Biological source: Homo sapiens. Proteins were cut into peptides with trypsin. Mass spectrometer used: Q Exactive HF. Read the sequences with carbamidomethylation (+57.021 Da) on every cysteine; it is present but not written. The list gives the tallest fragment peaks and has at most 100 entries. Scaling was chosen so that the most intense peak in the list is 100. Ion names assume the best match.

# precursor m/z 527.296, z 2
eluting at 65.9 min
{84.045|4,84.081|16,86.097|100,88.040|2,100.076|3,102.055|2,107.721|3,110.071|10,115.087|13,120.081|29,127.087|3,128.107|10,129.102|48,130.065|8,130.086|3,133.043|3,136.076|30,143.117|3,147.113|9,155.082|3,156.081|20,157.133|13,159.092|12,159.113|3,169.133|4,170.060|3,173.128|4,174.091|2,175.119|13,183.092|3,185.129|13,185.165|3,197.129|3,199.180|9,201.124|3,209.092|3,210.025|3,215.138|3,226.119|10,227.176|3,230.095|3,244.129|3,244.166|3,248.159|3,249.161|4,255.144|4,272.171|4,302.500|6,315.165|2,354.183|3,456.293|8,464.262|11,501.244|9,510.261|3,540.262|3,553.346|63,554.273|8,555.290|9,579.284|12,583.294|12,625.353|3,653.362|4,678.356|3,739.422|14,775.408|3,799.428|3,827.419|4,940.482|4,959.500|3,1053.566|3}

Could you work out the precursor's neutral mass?
The neutral mass is 1052.577 Da, from (m/z − 1.00728) × 2.

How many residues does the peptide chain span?
Length: 9 residues.

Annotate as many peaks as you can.
175.119: y1 +R
272.171: y2 +P
456.293: y4 +AL
553.346: y5 +P
739.422: y6 +W
315.165: b3 +ADK
501.244: b4 +W
255.144: y2-NH3
84.081: imm. K-NH3
86.097: imm. L/I
88.040: imm. D
159.092: imm. W

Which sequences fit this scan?
ADKWPALPR (98%)

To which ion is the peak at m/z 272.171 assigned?
The ion at m/z 272.171 is y2, corresponding to the last 2 residues (PR), charge 1+.